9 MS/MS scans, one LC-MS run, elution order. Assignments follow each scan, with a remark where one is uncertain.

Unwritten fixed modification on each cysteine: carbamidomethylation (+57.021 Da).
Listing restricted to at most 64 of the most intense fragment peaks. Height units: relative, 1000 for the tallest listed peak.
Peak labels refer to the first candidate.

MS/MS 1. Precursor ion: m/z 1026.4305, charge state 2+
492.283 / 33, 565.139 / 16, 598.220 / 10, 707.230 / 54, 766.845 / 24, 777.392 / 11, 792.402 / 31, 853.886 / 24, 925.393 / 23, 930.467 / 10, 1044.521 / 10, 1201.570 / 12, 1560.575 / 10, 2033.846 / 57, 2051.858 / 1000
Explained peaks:
  492.283 y4
  707.230 b7
  792.402 y6
  1201.570 y11
  1560.575 b16
  2051.858 precursor
Proposed peptide: ADCSSADGSSAGGHWNPTFK
Estimated confidence: 0.60
Alternatives: something unlisted, 0.40

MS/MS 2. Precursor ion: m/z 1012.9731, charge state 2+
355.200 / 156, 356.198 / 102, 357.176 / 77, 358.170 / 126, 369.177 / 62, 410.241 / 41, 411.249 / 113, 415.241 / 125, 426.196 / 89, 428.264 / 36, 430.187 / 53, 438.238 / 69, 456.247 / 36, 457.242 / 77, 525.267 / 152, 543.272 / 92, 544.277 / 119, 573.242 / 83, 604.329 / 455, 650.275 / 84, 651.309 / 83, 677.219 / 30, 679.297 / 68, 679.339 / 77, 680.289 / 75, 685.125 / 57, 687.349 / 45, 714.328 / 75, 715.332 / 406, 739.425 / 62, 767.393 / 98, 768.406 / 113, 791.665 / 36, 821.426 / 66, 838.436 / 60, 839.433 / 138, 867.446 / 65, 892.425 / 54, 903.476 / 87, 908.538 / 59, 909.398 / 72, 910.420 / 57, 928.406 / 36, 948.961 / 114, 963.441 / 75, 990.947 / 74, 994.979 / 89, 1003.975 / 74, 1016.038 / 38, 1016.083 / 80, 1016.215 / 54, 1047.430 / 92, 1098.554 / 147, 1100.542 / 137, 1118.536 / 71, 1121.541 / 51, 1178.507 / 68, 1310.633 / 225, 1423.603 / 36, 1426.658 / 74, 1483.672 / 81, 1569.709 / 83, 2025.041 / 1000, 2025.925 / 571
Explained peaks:
  357.176 b3
  358.170 int. NVSG
  438.238 b4-18
  456.247 b4
  525.267 b5-18
  543.272 b5
  604.329 y6
  715.332 b7
  767.393 y7
  838.436 y8
  909.398 b9-18
  1003.975 precursor-18^2
  1098.554 y10
  1310.633 y12
  1569.709 y15
Proposed peptide: EINVSGDPDPYAYPASTTK
Estimated confidence: 0.90

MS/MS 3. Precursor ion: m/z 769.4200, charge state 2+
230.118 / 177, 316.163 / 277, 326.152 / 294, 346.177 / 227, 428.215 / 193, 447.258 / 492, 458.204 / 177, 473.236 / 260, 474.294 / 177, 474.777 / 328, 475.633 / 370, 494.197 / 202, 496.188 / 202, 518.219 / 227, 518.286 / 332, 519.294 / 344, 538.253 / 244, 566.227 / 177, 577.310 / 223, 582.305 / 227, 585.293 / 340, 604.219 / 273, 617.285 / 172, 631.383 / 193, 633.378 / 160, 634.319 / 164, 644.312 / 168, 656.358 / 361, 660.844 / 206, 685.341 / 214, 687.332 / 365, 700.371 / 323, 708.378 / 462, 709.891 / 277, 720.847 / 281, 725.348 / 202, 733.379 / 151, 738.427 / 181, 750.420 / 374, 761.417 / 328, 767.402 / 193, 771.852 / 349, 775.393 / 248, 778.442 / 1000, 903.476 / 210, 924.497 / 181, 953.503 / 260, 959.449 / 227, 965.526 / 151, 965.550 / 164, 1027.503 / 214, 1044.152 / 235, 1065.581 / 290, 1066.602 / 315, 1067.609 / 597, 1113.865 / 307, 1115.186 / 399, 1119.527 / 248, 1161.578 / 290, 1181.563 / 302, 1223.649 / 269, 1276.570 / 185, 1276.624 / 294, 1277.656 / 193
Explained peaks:
  447.258 y4
  473.236 b5
  518.286 y5
  631.383 y6
  761.417 y7-17
  778.442 y7
  1065.581 y10
  1223.649 y12
Proposed peptide: NLSGTTSVFLANVSK
Estimated confidence: 0.90

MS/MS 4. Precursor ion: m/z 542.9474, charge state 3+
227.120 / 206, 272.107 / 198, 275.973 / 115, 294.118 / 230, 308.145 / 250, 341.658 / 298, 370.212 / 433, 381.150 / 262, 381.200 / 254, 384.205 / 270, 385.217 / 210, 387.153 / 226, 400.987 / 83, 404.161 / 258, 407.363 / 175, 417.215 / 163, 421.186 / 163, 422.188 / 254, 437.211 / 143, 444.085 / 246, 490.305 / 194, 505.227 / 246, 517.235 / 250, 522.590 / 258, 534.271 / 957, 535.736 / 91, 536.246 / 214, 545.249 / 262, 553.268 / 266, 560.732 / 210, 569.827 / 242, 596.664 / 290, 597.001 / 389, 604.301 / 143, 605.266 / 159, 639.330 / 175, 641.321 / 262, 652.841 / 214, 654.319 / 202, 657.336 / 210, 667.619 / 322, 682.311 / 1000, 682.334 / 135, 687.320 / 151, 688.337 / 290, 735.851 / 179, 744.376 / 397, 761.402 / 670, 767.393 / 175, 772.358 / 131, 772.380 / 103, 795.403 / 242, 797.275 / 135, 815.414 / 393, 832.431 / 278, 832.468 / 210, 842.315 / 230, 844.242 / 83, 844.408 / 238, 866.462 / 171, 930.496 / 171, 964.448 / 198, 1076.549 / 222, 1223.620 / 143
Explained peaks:
  294.118 b3-18
  341.658 b6^2
  381.200 y6^2
  404.161 y3-17
  421.186 y3
  517.235 y4-17
  534.271 y4
  536.246 b5-17
  553.268 b5
  654.319 a6
  682.311 b6
  744.376 y6-17
  761.402 y6
  795.403 b7
  815.414 y7-17
  832.431 y7
  1076.549 b10-17
Proposed peptide: SHSLQEIANLLNCK
Estimated confidence: 0.90

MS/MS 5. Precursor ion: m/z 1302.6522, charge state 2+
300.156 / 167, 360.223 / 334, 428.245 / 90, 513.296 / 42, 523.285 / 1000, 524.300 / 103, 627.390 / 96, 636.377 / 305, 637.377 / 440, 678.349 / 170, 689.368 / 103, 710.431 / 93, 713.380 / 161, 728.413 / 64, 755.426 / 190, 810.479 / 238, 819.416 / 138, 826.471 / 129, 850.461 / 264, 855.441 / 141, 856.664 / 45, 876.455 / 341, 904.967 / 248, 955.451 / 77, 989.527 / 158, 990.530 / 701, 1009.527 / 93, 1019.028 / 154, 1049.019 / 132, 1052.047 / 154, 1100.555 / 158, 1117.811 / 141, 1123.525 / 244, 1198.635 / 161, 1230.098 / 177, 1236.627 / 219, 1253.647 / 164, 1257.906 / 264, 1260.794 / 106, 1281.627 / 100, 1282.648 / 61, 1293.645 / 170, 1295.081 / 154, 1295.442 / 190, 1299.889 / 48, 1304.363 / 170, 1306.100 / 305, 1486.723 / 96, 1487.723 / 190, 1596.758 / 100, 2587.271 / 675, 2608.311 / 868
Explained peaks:
  300.156 int. VEA
  360.223 y3
  523.285 y4
  636.377 y5
  755.426 b7
  826.471 b8
  850.461 y7
  989.527 b9
  990.530 y9-18
  1100.555 b10-18
  1236.627 y11
  1281.627 b11
  1293.645 precursor-18^2
  1486.723 y13
  1596.758 b14
Proposed peptide: ILVNSVEAYEYSNNSADVLYNVK
Estimated confidence: 0.99

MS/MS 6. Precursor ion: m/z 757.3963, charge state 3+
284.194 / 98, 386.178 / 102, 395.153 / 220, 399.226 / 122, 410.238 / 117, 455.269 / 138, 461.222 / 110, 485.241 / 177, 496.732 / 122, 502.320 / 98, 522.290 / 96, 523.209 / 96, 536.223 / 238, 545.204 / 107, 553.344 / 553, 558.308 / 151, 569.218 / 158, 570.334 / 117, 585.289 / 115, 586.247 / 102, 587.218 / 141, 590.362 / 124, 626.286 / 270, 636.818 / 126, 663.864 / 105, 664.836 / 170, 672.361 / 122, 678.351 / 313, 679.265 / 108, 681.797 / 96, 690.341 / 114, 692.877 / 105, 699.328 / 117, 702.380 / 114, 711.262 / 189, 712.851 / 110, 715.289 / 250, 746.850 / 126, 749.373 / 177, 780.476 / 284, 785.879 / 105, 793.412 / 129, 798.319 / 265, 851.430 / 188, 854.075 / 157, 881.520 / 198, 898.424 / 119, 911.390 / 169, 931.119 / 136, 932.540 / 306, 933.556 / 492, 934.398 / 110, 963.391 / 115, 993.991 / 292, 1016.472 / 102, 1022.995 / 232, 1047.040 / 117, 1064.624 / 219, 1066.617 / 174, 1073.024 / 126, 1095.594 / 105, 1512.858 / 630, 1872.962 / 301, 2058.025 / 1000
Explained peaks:
  284.194 b3
  399.226 b4
  553.344 y5
  663.864 y12-17^2
  672.361 y12^2
  780.476 y7
  785.879 y14-17^2
  851.430 y15^2
  881.520 y8
  993.991 y18^2
  2058.025 y19
Proposed peptide: IVADGLNDETFDVTNIGVHLK
Estimated confidence: 0.90

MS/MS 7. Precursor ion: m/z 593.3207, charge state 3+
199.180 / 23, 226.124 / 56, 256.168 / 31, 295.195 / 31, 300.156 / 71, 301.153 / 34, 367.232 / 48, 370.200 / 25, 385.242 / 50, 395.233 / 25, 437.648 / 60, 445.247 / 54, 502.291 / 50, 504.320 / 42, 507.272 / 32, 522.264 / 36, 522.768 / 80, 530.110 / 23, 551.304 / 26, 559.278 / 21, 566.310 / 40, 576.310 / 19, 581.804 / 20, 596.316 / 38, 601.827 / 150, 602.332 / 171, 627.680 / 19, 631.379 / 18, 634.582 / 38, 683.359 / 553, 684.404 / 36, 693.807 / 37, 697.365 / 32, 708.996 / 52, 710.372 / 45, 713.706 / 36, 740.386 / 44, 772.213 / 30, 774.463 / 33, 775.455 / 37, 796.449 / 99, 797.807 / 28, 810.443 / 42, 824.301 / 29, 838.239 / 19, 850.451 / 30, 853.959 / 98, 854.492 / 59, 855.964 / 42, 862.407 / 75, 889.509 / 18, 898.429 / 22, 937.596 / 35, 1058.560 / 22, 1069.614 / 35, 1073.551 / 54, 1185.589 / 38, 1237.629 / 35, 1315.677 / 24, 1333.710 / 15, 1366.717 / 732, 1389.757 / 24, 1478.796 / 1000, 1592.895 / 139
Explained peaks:
  300.156 b3
  395.233 b4-18
  445.247 y7^2
  504.320 y4
  566.310 y9^2
  576.310 b5
  601.827 y10^2
  602.332 y10^2 13C
  683.359 y11^2
  774.463 y6
  796.449 y13^2
  853.959 y14^2
  1478.796 y12
Proposed peptide: ADLLYAEIDRNPLFK
Estimated confidence: 0.99

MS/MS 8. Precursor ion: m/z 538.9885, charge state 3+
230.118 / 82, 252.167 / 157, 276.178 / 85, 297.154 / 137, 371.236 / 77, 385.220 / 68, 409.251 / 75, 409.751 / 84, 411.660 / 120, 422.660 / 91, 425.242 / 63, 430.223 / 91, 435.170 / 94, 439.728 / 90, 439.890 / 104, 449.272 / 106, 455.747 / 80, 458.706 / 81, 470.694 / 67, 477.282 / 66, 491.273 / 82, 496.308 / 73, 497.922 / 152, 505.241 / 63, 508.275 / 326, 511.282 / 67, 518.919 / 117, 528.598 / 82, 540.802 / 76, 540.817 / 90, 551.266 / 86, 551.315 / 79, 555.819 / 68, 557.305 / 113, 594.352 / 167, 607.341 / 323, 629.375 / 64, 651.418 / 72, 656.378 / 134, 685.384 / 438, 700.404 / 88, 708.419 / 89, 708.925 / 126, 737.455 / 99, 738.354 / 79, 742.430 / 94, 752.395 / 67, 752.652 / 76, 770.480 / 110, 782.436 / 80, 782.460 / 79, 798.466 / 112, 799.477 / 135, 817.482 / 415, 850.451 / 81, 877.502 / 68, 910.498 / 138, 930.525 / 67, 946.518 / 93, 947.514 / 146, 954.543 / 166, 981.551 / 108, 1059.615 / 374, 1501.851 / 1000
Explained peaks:
  297.154 b3-18
  508.275 y4
  594.352 y10^2
  607.341 y5
  651.418 b6-18
  742.430 y13-18^2
  798.466 b7
  799.477 y7-18
  817.482 y7
  877.502 b8-18
  946.518 y8
  1059.615 y9
  1501.851 y13
Proposed peptide: ISNIKIEPIVDVFK
Estimated confidence: 0.99

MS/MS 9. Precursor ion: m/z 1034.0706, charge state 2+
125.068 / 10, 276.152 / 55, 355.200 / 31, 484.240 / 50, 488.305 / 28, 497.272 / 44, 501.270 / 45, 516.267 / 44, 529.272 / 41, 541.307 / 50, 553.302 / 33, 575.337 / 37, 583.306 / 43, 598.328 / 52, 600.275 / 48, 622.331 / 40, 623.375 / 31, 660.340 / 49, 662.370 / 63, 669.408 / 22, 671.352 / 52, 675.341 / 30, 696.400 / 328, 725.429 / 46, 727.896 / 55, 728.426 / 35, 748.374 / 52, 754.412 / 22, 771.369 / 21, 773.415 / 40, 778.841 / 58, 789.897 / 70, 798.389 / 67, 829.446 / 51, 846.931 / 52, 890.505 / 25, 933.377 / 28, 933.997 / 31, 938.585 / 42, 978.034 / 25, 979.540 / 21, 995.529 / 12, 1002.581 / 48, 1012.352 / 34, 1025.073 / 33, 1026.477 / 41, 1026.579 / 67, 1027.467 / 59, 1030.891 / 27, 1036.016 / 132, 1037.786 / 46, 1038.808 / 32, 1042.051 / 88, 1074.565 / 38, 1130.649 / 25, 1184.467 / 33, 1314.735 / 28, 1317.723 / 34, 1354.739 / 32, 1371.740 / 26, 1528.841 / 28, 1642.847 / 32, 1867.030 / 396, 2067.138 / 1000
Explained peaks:
  276.152 y2
  488.305 y4
  575.337 y5
  662.370 y6
  696.400 b7
  933.997 y18^2
  1002.581 y9
  1025.073 precursor-18^2
  1130.649 y10
  1314.735 y12
  1354.739 y13-17
  1371.740 y13
  1867.030 y18
  2067.138 precursor
Proposed peptide: ISPIEGVGPSQLNISSLVEK
Estimated confidence: 0.90

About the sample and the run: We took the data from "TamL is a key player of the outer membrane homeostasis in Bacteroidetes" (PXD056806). Organism of origin: Flavobacterium johnsoniae. Recorded for this sample: medium: CYE medium. Digestion was done with trypsin. Acquired on timsTOF Pro.